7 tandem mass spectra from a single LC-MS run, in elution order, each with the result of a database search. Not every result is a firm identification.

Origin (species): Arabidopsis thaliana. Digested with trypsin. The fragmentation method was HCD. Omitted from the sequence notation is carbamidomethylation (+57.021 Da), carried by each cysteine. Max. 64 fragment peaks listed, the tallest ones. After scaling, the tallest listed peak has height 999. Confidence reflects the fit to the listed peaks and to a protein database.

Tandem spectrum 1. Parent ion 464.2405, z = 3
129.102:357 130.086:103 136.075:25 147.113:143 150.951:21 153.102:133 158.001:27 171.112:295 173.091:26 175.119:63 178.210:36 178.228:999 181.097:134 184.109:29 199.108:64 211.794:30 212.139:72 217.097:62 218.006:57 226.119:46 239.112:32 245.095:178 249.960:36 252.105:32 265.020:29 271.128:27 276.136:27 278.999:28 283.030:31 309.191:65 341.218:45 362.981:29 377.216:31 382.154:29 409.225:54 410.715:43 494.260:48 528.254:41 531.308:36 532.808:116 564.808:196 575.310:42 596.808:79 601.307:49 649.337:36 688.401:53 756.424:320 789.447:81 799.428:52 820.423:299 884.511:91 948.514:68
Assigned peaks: {"147.113": "y1", "494.260": "y4", "820.423": "y7", "410.715": "y7^2+", "948.514": "y8", "596.808": "y10^2+", "199.108": "b2", "129.102": "y1-H2O", "130.086": "y1-NH3", "756.424": "y7-CH4SO", "564.808": "y10-CH4SO^2+", "181.097": "b2-H2O", "171.112": "a2"}
Proposed sequence: TPPM[+15.9949]KPQTSM[+15.9949]LK, probability 0.90

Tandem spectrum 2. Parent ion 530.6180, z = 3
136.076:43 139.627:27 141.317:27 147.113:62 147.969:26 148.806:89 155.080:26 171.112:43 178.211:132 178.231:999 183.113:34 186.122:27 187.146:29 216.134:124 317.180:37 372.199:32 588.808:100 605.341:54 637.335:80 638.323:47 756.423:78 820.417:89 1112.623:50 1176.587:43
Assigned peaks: {"147.113": "y1", "820.417": "y7", "588.808": "y10^2+", "637.335": "y11^2+", "216.134": "b2", "317.180": "b3", "756.423": "y7-CH4SO"}
Proposed sequence: SKTPPMKPQTSM[+15.9949]LK, probability 0.85 or something unlisted, probability 0.15

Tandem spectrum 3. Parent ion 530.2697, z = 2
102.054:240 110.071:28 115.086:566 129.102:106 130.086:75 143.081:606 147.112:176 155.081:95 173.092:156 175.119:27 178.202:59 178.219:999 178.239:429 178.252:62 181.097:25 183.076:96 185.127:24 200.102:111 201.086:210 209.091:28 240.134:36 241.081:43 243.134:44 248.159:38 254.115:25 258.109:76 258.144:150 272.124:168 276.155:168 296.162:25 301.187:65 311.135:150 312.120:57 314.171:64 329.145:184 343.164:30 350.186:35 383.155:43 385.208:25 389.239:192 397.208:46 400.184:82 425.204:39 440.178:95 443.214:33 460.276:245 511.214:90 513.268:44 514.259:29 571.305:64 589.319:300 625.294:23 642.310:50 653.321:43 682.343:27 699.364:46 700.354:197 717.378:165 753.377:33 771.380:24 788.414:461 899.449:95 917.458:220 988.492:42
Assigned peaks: {"147.112": "y1", "276.155": "y2", "389.239": "y3", "460.276": "y4", "589.319": "y5", "717.378": "y6", "788.414": "y7", "917.458": "y8", "988.492": "y9", "143.081": "b2", "272.124": "b3", "343.164": "b4", "129.102": "y1-H2O", "130.086": "y1-NH3", "258.144": "y2-H2O", "571.305": "y5-H2O", "699.364": "y6-H2O", "700.354": "y6-NH3", "350.186": "y6-H2O^2+", "899.449": "y8-H2O", "254.115": "b3-H2O", "115.086": "a2", "173.092": "AE-CO internal", "183.076": "AE-H2O internal", "185.127": "AL internal", "200.102": "AQ internal", "201.086": "AE internal", "243.134": "LE internal", "258.109": "QE internal", "296.162": "EAL-H2O internal", "311.135": "EAQ-H2O internal", "314.171": "EAL internal", "329.145": "EAQ internal", "400.184": "AEAQ internal", "443.214": "EALE internal", "102.054": "Imm-E"}
Proposed sequence: AAEAQEALEK, probability 0.99

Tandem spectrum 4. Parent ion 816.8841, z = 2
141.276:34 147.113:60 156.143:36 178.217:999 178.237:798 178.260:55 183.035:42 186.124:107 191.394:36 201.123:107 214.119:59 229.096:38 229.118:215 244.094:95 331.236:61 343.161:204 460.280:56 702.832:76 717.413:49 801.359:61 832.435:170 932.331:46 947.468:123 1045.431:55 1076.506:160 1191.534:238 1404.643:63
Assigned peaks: {"147.113": "y1", "331.236": "y3", "460.280": "y4", "717.413": "y6", "832.435": "y7", "947.468": "y8", "1076.506": "y9", "1191.534": "y10", "1404.643": "y12", "702.832": "y12^2+", "229.118": "b2", "343.161": "b3", "201.123": "a2"}
Proposed sequence: VENVDEDDKEEALK, probability 0.99

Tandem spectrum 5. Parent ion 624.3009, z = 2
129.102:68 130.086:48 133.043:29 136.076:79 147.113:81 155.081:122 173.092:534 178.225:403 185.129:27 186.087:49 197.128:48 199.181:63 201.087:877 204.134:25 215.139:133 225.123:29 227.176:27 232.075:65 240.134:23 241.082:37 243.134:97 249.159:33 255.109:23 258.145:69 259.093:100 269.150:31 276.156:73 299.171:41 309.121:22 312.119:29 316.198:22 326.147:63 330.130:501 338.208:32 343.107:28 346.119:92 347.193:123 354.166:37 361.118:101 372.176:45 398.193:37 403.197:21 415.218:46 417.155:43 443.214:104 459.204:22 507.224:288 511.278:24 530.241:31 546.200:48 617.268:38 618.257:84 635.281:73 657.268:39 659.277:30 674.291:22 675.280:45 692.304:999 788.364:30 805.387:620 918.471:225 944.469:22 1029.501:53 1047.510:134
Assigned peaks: {"147.113": "y1", "276.156": "y2", "347.193": "y3", "507.224": "y4", "635.281": "y5", "692.304": "y6", "805.387": "y7", "403.197": "y7^2+", "918.471": "y8", "1047.510": "y9", "201.087": "b2", "330.130": "b3", "443.214": "b4", "129.102": "y1-H2O", "130.086": "y1-NH3", "258.145": "y2-H2O", "617.268": "y5-H2O", "618.257": "y5-NH3", "674.291": "y6-H2O", "675.280": "y6-NH3", "788.364": "y7-NH3", "1029.501": "y9-H2O", "312.119": "b3-H2O", "173.092": "a2", "415.218": "a4", "186.087": "GQ internal", "199.181": "LL-CO internal", "215.139": "EL-CO internal", "225.123": "EL-H2O internal", "227.176": "LL internal", "232.075": "CA internal", "241.082": "EE-H2O internal", "243.134": "EL internal", "259.093": "EE internal", "299.171": "LGQ internal", "343.107": "CAE-H2O internal", "346.119": "GQC internal", "354.166": "EEL-H2O internal", "361.118": "CAE internal", "372.176": "EEL internal", "417.155": "GQCA internal", "459.204": "LGQC internal", "133.043": "Imm-C(cam)"}
Proposed sequence: AEELLGQCAEK, probability 0.99

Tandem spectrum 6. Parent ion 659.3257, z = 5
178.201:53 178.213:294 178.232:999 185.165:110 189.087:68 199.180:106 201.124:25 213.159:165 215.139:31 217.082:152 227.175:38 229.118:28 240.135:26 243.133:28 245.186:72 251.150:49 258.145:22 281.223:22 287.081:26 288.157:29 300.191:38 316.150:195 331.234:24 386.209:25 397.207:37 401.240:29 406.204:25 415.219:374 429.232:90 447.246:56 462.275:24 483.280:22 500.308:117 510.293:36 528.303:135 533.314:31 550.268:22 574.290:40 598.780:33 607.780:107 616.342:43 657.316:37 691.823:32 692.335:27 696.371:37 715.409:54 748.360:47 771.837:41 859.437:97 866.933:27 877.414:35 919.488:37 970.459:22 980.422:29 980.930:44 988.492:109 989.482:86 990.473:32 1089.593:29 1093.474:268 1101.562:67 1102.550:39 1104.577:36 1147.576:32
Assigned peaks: {"616.342": "y5", "715.409": "y6", "1089.593": "y10", "251.150": "b2", "550.268": "b10^2+", "607.780": "b11^2+", "657.316": "b12^2+", "258.145": "y2-NH3", "386.209": "y3-NH3", "598.780": "b11-H2O^2+", "771.837": "b14-H2O^2+", "980.422": "b18-H2O^2+", "980.930": "b18-H2O^2+ 13C"}
Proposed sequence: LHTSSDHHIADVCSLCGSLLTSSVVNVQQK, probability 0.60 or something unlisted, probability 0.40
Apparently also in the isolation window: SEIEYYAMLAK (2+, m/z 659.32): b2 217.082, y3 331.234, y4 462.275, y5 533.314, y6 696.371, y7 859.437, y9 1101.562

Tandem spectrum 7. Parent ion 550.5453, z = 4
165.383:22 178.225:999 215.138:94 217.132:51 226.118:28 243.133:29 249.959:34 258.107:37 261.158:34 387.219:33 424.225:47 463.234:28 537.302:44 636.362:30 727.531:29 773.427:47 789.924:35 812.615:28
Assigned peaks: {"261.158": "y2", "424.225": "y3", "537.302": "y4", "636.362": "y5", "773.427": "y6", "387.219": "y6^2+", "789.924": "y13^2+", "243.133": "b2", "215.138": "a2"}
Proposed sequence: LEQIHPFYGDLLHVLYNK, probability 0.90